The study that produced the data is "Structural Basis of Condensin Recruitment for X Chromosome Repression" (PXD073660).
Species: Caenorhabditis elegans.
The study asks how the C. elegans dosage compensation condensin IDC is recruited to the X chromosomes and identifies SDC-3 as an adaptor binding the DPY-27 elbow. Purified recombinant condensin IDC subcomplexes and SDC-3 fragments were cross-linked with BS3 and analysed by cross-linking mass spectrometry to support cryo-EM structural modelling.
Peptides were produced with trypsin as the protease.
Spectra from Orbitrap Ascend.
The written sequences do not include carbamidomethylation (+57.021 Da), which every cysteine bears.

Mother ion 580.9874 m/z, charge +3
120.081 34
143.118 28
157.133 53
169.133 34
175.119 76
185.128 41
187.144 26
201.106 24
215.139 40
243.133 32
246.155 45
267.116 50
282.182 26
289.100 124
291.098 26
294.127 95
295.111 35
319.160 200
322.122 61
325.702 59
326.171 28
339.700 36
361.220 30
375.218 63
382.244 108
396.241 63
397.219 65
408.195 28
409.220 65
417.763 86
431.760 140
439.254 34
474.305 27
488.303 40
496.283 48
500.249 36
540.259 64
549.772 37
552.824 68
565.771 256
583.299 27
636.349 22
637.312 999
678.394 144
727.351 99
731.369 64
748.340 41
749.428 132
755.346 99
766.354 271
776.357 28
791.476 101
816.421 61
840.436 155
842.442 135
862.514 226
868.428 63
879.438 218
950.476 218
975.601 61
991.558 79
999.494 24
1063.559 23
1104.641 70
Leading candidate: PGNKPALIALEPMYAR
Est. probability: 0.99
Molecular formula: C79H129N21O21S; Calculated mass: 1739.9393 Da; Error: +0.6 ppm; Share of listed intensity explained: 61%; Cleavages seen: 10 of 15; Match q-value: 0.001; From protein: Mitotic chromosome and X-chromosome-associated protein mix-1 (mix-1, Q09591); Organism: Caenorhabditis elegans; Neutral mass: 1739.940 Da; Order not fixed by the main ion series: P1-K4, P5-L7
Peaks accounted for: 157.133 [AL-CO internal], 175.119 [y1], 185.128 [AL internal], 215.139 [LE-CO internal], 243.133 [LE internal], 246.155 [y2], 267.116 [MY-CO internal], 282.182 [PAL internal], 295.111 [MY internal], 319.160 [y5 2+], 339.700 [b7 2+], 396.241 [b8 2+], 397.219 [b4], 409.220 [y3], 431.760 [b9 2+], 488.303 [b10 2+], 540.259 [y4], 552.824 [b11 2+], 637.312 [y5], 678.394 [b7], 748.340 [y6-H2O], 766.354 [y6], 791.476 [b8], 862.514 [b9], 879.438 [y7], 950.476 [y8], 975.601 [b10], 1063.559 [y9], 1104.641 [b11]